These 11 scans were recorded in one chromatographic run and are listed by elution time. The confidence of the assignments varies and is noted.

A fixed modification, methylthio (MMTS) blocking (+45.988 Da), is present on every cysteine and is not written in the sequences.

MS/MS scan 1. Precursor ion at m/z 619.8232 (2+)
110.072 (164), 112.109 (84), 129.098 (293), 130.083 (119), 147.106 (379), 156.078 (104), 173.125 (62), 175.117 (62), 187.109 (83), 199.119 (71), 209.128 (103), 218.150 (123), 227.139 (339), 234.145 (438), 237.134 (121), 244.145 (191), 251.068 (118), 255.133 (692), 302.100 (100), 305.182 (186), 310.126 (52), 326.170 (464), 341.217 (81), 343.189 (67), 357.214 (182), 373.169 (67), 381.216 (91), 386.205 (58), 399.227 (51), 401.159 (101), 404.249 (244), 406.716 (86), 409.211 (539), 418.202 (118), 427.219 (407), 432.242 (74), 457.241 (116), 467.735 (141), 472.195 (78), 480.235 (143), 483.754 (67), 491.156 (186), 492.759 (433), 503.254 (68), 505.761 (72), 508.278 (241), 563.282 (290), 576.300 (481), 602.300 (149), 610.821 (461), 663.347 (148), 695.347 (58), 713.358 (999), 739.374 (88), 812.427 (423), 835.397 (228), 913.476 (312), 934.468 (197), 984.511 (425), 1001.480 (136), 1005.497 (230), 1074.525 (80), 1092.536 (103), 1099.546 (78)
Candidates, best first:
1. (+26.02)-LDATVHGDVASK (moderate, 80%)
Peaks accounted for:
* 713.358 = y7
* 255.133 = b2
* 409.211 = b4-H2O
* 576.300 = y6
* 326.170 = b3
* 610.821 = parent-H2O²⁺
* 234.145 = y2
* 492.759 = y10²⁺
* 984.511 = y10
* 812.427 = y8
* 427.219 = b4
* 227.139 = a2
* 913.476 = y9
* 404.249 = y4
* 508.278 = b5-H2O
* 1005.497 = b10
* 835.397 = b8
* 934.468 = b9
* 305.182 = y3
* 110.072 = imm H
* 663.347 = b6
* 467.735 = b9²⁺
* 237.134 = VH internal
* 418.202 = b8²⁺
* 457.241 = y9²⁺
* 1092.536 = b11
* 406.716 = y8²⁺
* 1074.525 = b11-H2O
* 1099.546 = y11
* 503.254 = b10²⁺
* 483.754 = y10-H2O²⁺
* 373.169 = DVAS internal
* 695.347 = y7-H2O
* 399.227 = a4

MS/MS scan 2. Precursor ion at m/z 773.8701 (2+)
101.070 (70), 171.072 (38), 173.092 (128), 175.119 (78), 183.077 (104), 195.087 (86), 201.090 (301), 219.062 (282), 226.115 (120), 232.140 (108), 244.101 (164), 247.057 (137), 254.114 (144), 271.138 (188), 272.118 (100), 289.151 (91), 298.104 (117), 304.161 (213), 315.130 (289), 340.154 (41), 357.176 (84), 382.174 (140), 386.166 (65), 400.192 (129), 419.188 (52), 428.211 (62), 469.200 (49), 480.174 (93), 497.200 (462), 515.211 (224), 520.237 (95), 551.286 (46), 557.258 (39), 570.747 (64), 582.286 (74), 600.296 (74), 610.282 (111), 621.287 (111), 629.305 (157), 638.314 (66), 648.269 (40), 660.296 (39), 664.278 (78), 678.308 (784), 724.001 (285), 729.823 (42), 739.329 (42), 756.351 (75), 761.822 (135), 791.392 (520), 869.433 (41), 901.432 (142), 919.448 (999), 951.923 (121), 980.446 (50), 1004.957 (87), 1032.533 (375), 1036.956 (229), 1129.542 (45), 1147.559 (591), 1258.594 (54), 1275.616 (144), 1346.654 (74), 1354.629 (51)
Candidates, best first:
1. EAAQDIQLGTTDQ(+0.98)R (very high, 99%)
Intensity explained: 71%
Source protein: DNA-directed RNA polymerase (HPBE_LOCUS15579, A0A183G2N6)
Peaks accounted for:
* 919.448 = y8
* 678.308 = y6
* 1147.559 = y10
* 791.392 = y7
* 497.200 = b5-H2O
* 1032.533 = y9
* 201.090 = b2
* 315.130 = AQD internal
* 515.211 = b5
* 304.161 = y2
* 271.138 = AAQ internal
* 629.305 = y11-H2O²⁺
* 1275.616 = y11
* 254.114 = b3-H2O
* 901.432 = y8-H2O
* 382.174 = b4-H2O
* 173.092 = a2
* 610.282 = b6-H2O
* 621.287 = y5
* 183.077 = b2-H2O
* 520.237 = y4
* 357.176 = QDI internal
* 175.119 = y1
* 756.351 = b7
* 1346.654 = y12
* 101.070 = imm Q
* 638.314 = y11²⁺
* 386.166 = AAQD internal
* 428.211 = AQDI internal
* 1258.594 = y11-NH3
* 419.188 = y3
* 1354.629 = b13-H2O
* 1129.542 = y10-H2O
* 739.329 = b7-NH3
* 869.433 = b8
* 660.296 = y6-H2O

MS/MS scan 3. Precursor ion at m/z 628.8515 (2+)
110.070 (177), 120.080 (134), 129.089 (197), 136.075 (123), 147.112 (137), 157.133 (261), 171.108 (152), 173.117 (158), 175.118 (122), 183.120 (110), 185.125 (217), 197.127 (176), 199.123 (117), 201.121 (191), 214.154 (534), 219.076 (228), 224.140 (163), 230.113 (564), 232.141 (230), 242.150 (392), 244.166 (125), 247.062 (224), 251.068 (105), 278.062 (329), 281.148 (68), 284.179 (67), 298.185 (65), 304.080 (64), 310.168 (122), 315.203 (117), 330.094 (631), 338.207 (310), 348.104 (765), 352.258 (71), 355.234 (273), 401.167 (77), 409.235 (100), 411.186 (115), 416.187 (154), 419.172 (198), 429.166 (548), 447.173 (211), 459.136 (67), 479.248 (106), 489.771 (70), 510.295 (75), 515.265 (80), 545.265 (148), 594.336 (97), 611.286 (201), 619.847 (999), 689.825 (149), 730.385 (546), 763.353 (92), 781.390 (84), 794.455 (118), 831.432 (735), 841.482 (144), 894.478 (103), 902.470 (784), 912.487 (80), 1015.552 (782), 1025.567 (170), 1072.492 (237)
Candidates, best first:
1. QLLATGQVVN(+0.98)GR (high, 85%)
2. QLLATGQ(+0.98)VVNGR (very low, 10%)
Too few site-determining ions to place the modification firmly.
Intensity explained: 45%
Peaks accounted for (first sequence):
* 619.847 = parent-H2O²⁺
* 902.470 = y9
* 1015.552 = y10
* 831.432 = y8
* 230.113 = ATG internal
* 730.385 = y7
* 214.154 = a2
* 242.150 = b2
* 338.207 = b3-NH3
* 355.234 = b3
* 232.141 = y2
* 1025.567 = b10
* 224.140 = b2-H2O
* 175.118 = y1
* 510.295 = b5-NH3

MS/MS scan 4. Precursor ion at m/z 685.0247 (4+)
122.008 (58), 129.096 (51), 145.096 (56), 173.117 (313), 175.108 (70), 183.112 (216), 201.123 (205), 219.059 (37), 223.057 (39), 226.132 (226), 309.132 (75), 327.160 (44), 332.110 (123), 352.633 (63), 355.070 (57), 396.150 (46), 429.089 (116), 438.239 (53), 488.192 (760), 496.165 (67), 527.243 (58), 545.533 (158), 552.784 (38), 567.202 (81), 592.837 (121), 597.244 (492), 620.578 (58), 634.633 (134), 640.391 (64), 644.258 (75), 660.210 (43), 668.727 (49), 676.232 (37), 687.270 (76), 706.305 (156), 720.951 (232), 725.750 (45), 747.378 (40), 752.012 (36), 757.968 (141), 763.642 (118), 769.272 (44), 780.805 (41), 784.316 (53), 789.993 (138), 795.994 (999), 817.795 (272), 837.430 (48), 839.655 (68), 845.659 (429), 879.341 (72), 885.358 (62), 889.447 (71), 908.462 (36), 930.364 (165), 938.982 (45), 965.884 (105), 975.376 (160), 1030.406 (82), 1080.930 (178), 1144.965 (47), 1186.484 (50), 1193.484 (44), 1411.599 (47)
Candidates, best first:
1. VTCPQTEAPKPSGGPCDPSSHAGCDR isolated at M+2 (very high, 98%)
Intensity explained: 68%
Peaks accounted for:
* 795.994 = y23³⁺
* 488.192 = y9²⁺
* 597.244 = y23⁴⁺
* 845.659 = y24³⁺
* 817.795 = y16²⁺
* 720.951 = y21³⁺
* 183.112 = b2-H2O
* 201.123 = b2
* 1080.930 = y21²⁺
* 930.364 = y18²⁺
* 975.376 = y9
* 545.533 = y16³⁺
* 332.110 = b3-H2O
* 763.642 = y22³⁺
* 965.884 = y19²⁺
* 1030.406 = y20²⁺
* 567.202 = y5
* 687.270 = y20³⁺
* 644.258 = y19³⁺
* 879.341 = y25³⁺
* 496.165 = y4
* 352.633 = y6²⁺
* 620.578 = y18³⁺
* 527.243 = PQTEA internal
* 668.727 = y12²⁺
* 1144.965 = y22²⁺
* 396.150 = y7²⁺
* 725.750 = y14²⁺
* 769.272 = y15²⁺
* 1193.484 = y23²⁺
* 660.210 = y12-NH3²⁺

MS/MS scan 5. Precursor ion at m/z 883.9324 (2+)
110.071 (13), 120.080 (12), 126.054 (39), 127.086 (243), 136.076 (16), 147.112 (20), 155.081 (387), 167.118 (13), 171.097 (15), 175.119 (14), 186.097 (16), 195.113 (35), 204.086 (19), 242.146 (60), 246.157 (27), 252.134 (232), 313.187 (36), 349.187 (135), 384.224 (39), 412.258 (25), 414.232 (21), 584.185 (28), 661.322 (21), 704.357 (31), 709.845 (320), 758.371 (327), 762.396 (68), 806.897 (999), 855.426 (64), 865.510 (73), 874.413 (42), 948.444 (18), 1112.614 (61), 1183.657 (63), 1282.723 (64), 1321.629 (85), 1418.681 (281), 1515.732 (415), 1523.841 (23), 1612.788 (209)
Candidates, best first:
1. GPPPPPYLDEVTEEAR (very low, 30%)
2. GPPPPPYLEDVTEEAR (very low, 30%)
3. GPPPPPYLEEVSEEAR (very low, 25%)
The fragments do not clearly separate these candidates.
Peaks accounted for (first sequence):
* 806.897 = y14²⁺
* 1515.732 = y13
* 155.081 = b2
* 758.371 = y13²⁺
* 709.845 = y12²⁺
* 1418.681 = y12
* 127.086 = a2
* 252.134 = b3
* 1612.788 = y14
* 349.187 = b4
* 1321.629 = y11
* 855.426 = y15²⁺
* 195.113 = PP internal
* 704.357 = y6
* 246.157 = y2
* 661.322 = y11²⁺
* 136.076 = imm Y
* 175.119 = y1
* 167.118 = PP-CO internal

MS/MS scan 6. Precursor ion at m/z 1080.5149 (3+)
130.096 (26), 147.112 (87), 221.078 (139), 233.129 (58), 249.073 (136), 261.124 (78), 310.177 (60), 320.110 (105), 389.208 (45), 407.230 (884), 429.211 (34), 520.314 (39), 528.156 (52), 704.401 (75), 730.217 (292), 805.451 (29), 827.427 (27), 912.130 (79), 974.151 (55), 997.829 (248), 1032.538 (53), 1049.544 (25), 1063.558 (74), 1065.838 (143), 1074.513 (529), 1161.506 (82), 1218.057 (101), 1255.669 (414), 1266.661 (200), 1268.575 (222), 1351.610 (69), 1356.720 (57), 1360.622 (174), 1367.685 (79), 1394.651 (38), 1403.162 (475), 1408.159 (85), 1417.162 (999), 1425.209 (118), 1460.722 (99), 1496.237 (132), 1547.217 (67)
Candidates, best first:
1. CVAADSDPNTRPGIEENVNSLAITPSIPYK and a sodium ion in place of a proton (+21.982 Da), position not fixed by the fragments (low, 40%)
Peaks accounted for:
* 1417.162 = b27²⁺
* 407.230 = y3
* 1074.513 = parent-H2O³⁺
* 1255.669 = y23²⁺
* 730.217 = b7
* 997.829 = y28³⁺
* 1268.575 = b24²⁺
* 1360.622 = b26²⁺
* 221.078 = a2
* 249.073 = b2
* 1496.237 = y28²⁺
* 1425.209 = y26²⁺
* 320.110 = b3
* 1218.057 = b23²⁺
* 1460.722 = y27²⁺
* 147.112 = y1
* 1408.159 = b27-H2O²⁺
* 1161.506 = b22²⁺
* 261.124 = PY internal
* 704.401 = y6
* 1351.610 = b26-H2O²⁺
* 1547.217 = b29²⁺
* 310.177 = y2
* 233.129 = PY-CO internal
* 974.151 = y27³⁺
* 528.156 = b5
* 520.314 = y4
* 805.451 = y7

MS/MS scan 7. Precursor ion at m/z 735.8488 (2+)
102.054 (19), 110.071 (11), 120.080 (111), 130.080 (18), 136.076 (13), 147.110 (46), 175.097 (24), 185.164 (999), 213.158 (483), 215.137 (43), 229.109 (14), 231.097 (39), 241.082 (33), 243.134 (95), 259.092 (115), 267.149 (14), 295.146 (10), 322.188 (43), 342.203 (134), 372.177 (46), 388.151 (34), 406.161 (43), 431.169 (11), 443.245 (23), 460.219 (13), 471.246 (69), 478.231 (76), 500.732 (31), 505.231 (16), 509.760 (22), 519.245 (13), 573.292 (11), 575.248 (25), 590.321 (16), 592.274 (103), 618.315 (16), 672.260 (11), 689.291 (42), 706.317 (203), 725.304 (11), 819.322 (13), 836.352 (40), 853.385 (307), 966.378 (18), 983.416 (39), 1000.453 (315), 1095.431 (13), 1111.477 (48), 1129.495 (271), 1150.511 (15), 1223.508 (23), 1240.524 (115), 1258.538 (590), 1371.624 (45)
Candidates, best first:
1. VIEEFFNNW(+15.99)EK (moderate, 75%)
Peaks accounted for:
* 185.164 = a2
* 1258.538 = y9
* 213.158 = b2
* 1000.453 = y7
* 853.385 = y6
* 1129.495 = y8
* 706.317 = y5
* 342.203 = b3
* 1240.524 = y9-H2O
* 259.092 = EE internal
* 120.080 = imm F
* 592.274 = y4
* 243.134 = IE internal
* 478.231 = y3
* 471.246 = b4
* 1111.477 = y8-H2O
* 372.177 = IEE internal
* 1371.624 = y10
* 215.137 = IE-CO internal
* 406.161 = EEF internal
* 689.291 = y5-NH3
* 836.352 = y6-NH3
* 231.097 = EE-CO internal
* 388.151 = EEF-H2O internal
* 241.082 = EE-H2O internal
* 500.732 = y7²⁺
* 575.248 = y4-NH3
* 102.054 = imm E
* 590.321 = a5
* 618.315 = b5
* 267.149 = FF-CO internal
* 460.219 = y3-H2O
* 519.245 = IEEF internal
* 431.169 = NNW(+15.99) internal
* 295.146 = FF internal

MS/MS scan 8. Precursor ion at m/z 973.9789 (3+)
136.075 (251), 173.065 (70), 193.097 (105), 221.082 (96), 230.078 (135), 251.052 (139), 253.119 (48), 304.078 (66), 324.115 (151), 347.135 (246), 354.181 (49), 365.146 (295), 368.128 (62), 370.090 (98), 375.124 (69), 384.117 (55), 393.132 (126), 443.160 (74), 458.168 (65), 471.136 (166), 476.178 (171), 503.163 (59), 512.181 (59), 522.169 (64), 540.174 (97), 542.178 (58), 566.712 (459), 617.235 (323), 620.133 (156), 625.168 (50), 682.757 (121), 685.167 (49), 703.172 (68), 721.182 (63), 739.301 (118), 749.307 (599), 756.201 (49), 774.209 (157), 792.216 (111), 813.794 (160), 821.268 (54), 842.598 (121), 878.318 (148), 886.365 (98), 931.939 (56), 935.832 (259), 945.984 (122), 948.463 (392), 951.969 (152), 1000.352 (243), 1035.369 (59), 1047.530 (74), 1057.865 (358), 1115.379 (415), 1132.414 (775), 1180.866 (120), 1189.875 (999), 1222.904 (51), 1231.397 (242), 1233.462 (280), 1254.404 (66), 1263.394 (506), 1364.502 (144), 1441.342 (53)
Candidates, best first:
1. GDGYM(+15.99)CDDEDECLMTPCHPQAECR isolated at M+2 (very high, 99%)
Intensity explained: 68%
Source protein: EGF-like domain-containing protein (HPBE_LOCUS13416, A0A183FXV5)
Peaks accounted for:
* 1189.875 = y19²⁺
* 1132.414 = y9
* 749.307 = y6
* 1263.394 = y20²⁺
* 566.712 = y9²⁺
* 1115.379 = y18²⁺
* 1057.865 = y17²⁺
* 617.235 = y10²⁺
* 1233.462 = y10
* 935.832 = y15²⁺
* 136.075 = imm Y
* 1000.352 = y16²⁺
* 1231.397 = y20-CH4SO²⁺
* 476.178 = b5-CH4SO
* 813.794 = y13²⁺
* 324.115 = y2
* 878.318 = y14²⁺
* 1364.502 = y11
* 230.078 = b3
* 682.757 = y11²⁺
* 1180.866 = y19-H2O²⁺
* 739.301 = y12²⁺
* 886.365 = y7
* 540.174 = b5
* 522.169 = b5-H2O
* 368.128 = GYM(+15.99) internal
* 512.181 = a5
* 1035.369 = y8
* 384.117 = PCH internal
* 1441.342 = b12

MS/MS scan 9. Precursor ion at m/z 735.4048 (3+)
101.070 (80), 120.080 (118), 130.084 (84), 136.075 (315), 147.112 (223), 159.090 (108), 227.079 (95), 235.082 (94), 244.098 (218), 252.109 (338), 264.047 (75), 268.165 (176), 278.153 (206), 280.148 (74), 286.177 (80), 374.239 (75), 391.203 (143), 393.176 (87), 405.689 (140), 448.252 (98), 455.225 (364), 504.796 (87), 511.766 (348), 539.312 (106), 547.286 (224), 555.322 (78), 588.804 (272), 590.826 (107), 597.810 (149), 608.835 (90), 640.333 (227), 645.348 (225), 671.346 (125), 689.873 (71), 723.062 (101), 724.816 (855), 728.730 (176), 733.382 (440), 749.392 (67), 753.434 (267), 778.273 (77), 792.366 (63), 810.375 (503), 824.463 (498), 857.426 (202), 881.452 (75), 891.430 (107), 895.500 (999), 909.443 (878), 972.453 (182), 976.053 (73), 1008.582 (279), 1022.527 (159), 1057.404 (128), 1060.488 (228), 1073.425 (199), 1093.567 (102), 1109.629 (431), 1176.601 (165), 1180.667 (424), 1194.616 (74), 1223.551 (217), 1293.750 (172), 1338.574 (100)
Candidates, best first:
1. NHTATDLGVIATIAALEHAGVK isolated at M+2 (very high, 98%)
Intensity explained: 64%
Source protein: 3-ketoacyl-CoA thiolase, mitochondrial (HPBE_LOCUS15305, A0A183G223)
Peaks accounted for:
* 895.500 = y9
* 909.443 = b9
* 810.375 = b8
* 824.463 = y8
* 1109.629 = y11
* 1180.667 = y12
* 455.225 = b9²⁺
* 511.766 = b10²⁺
* 252.109 = b2
* 1008.582 = y10
* 588.804 = b12-H2O²⁺
* 753.434 = y7
* 640.333 = y6
* 645.348 = b13-H2O²⁺
* 547.286 = b11²⁺
* 147.112 = y1
* 728.730 = parent-H2O³⁺
* 1293.750 = y13
* 1176.601 = b12-H2O
* 1022.527 = b10
* 597.810 = b12²⁺
* 405.689 = b8²⁺
* 891.430 = b9-H2O
* 1093.567 = b11
* 448.252 = y9²⁺
* 235.082 = b2-NH3
* 504.796 = y10²⁺
* 130.084 = y1-NH3
* 286.177 = y3-NH3
* 555.322 = y11²⁺
* 881.452 = a9
* 374.239 = y4
* 1194.616 = b12
* 976.053 = y20²⁺
* 689.873 = b14²⁺
* 792.366 = b8-H2O

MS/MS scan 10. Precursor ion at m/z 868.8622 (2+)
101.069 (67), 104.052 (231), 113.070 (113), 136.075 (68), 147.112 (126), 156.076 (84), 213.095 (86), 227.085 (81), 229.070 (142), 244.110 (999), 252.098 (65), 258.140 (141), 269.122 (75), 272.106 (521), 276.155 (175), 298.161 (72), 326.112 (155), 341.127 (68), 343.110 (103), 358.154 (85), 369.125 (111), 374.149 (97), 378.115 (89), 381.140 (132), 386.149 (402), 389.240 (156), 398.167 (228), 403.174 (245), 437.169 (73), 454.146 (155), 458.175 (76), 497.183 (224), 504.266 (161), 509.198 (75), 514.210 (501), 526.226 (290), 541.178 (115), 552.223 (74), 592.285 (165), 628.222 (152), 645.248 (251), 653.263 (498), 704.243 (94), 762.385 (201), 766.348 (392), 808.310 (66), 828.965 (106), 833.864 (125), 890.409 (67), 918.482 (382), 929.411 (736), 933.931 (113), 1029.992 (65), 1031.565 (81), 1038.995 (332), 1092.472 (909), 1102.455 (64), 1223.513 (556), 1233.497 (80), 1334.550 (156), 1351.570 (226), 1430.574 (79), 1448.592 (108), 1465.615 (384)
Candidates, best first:
1. (+26.02)-NMNQMYYICDIEK (moderate, 75%)
Peaks accounted for:
* 244.110 = a2
* 1092.472 = y8
* 929.411 = y7
* 1223.513 = y9
* 272.106 = b2
* 514.210 = b4
* 653.263 = y5
* 386.149 = b3
* 766.348 = y6
* 1465.615 = y11
* 645.248 = b5
* 104.052 = imm M
* 1351.570 = y10
* 497.183 = b4-NH3
* 276.155 = y2
* 504.266 = y4
* 1334.550 = y10-NH3
* 389.240 = y3
* 628.222 = b5-NH3
* 147.112 = y1
* 541.178 = YICD internal
* 113.070 = a1
* 369.125 = b3-NH3
* 1448.592 = y11-NH3
* 374.149 = MNQ internal
* 378.115 = ICD internal
* 358.154 = a3
* 458.175 = MYY internal
* 136.075 = imm Y
* 101.069 = imm Q
* 808.310 = b6

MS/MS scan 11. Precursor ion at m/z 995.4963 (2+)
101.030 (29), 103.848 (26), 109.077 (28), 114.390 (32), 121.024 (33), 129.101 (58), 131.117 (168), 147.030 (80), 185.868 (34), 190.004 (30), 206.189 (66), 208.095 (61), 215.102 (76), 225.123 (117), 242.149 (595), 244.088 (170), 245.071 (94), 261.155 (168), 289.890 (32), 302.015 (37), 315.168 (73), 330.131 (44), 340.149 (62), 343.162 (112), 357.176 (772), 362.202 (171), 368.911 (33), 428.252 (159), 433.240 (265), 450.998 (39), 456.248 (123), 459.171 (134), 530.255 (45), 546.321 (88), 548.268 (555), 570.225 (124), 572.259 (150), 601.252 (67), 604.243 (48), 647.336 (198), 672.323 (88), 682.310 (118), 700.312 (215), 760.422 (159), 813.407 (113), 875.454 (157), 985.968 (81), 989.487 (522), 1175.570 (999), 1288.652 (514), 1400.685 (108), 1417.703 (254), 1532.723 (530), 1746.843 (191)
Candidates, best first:
1. LQDVDELWNDLVDATNK isolated at M+2 (high, 90%)
Intensity explained: 83%
Source protein: Spectrin alpha chain (HPBE_LOCUS10566, A0A183FRS8)
Peaks accounted for:
* 1175.570 = y10
* 357.176 = b3
* 242.149 = b2
* 548.268 = y5
* 1532.723 = y13
* 989.487 = y9
* 1288.652 = y11
* 433.240 = y4
* 1417.703 = y12
* 700.312 = b6
* 647.336 = y6
* 1746.843 = y15
* 362.202 = y3
* 261.155 = y2
* 760.422 = y7
* 428.252 = a4
* 875.454 = y8
* 459.171 = DVDE internal
* 456.248 = b4
* 682.310 = b6-H2O
* 225.123 = b2-NH3
* 813.407 = b7
* 343.162 = QDV internal
* 1400.685 = y12-NH3
* 672.323 = a6
* 985.968 = parent-NH3²⁺
* 215.102 = DV internal
* 340.149 = b3-NH3
* 129.101 = y1-H2O
* 530.255 = y5-H2O
* 330.131 = DVD internal

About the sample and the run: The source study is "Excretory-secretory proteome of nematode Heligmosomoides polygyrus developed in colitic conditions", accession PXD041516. Material from Heligmosomoides polygyrus bakeri was analysed. Sample details: material: excretory-secretory products; time: L4 stage (6 days post infection). The sample was digested using trypsin. Measurements were performed with LTQ Orbitrap Elite as the instrument.